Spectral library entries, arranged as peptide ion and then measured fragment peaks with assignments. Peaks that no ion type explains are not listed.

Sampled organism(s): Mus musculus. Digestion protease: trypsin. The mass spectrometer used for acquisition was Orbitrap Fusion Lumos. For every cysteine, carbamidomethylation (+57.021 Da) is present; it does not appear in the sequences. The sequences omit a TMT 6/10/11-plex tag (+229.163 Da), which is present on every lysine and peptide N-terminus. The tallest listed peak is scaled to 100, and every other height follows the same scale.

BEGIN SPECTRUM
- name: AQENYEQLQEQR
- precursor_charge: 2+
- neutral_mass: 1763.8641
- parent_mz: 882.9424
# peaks
230.170 | 100 "tag ion"; 672.352 | 41 "b4"; 175.119 | 37 "y1"; 301.208 | 29 "b1"; 964.458 | 28 "b6"; 303.178 | 26 "y2"
1092.516 | 25 "b7"; 273.213 | 24 "a1"; 429.266 | 24 "b2"; 558.309 | 19 "b3"; 835.415 | 18 "b5"; 258.109 | 16 "internal QE"
136.076 | 12 "imm Y"; 807.421 | 12 "a5"; 801.421 | 12 "y6"; 286.151 | 11 "y2-NH3"; 530.314 | 11 "a3"; 1207.570 | 10 "y9"
240.098 | 10 "internal QE-H2O"; 158.093 | 9 "y1-NH3"; 401.271 | 8 "a2"; 1464.671 | 8 "y11"; 1205.599 | 8 "b8"; 874.426 | 7 "precursor-NH3^2"
936.463 | 7 "a6"; 784.394 | 7 "y6-NH3"; 1190.541 | 7 "y9-NH3"; 644.358 | 7 "a4"; 1064.521 | 7 "a7"
END SPECTRUM
Match probability: 99%